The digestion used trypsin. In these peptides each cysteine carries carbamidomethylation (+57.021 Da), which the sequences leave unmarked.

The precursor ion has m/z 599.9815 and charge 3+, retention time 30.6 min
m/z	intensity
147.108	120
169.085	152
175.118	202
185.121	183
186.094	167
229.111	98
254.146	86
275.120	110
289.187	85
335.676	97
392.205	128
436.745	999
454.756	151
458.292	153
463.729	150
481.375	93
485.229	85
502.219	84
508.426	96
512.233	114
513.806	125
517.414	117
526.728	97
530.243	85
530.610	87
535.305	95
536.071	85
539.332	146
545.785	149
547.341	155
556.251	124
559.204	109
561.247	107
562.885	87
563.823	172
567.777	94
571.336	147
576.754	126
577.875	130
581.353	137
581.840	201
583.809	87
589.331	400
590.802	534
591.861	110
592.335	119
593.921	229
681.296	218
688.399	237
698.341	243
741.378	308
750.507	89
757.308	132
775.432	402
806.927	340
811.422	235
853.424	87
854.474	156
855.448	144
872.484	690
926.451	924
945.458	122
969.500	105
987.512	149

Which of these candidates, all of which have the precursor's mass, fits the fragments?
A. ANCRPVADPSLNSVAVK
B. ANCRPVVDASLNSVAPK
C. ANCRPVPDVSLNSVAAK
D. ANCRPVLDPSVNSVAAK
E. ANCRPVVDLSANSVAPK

It's D: ANCRPVLDPSVNSVAAK. Matched b and y ions per candidate: 3 for A, 3 for B, 5 for C, 13 for D and 3 for E.

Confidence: 0.99
Fragment matches: 289.187 = y3 | 436.745 = y9^2+ | 463.729 = b8^2+ | 502.219 = b4 | 589.331 = y6 | 688.399 = y7 | 698.341 = b6 | 775.432 = y8 | 806.927 = y15^2+ | 811.422 = b7 | 854.474 = y9-H2O | 872.484 = y9 | 926.451 = b8 | 969.500 = y10-H2O | 987.512 = y10